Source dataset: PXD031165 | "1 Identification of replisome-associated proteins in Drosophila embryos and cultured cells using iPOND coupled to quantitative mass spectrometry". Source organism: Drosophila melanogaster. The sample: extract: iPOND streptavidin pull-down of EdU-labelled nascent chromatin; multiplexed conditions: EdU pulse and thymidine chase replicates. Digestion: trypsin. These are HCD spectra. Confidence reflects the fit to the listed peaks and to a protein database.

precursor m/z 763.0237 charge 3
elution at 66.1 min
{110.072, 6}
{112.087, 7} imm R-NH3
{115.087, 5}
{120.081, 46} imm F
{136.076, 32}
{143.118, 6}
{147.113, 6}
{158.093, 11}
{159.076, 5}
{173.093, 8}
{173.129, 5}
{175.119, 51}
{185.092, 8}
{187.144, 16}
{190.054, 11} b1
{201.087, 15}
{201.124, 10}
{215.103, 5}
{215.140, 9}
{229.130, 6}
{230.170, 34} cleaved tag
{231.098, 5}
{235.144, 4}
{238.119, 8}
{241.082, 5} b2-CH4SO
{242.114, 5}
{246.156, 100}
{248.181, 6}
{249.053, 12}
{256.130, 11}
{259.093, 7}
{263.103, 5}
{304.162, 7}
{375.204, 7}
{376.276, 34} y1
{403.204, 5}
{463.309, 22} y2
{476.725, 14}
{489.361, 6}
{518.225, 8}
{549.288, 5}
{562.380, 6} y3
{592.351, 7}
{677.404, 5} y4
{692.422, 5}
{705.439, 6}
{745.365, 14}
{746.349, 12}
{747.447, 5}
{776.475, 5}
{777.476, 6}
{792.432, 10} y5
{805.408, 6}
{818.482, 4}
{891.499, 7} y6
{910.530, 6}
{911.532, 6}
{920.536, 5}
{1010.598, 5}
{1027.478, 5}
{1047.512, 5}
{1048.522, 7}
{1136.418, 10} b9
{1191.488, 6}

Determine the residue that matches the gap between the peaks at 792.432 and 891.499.
The spacing of 99.067 matches valine (V), whose residue mass is 99.068.

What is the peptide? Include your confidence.
[Acetyl]-M[Oxidation]DDSREESQFIVDDVSK[TMT6plex]
ID confidence: high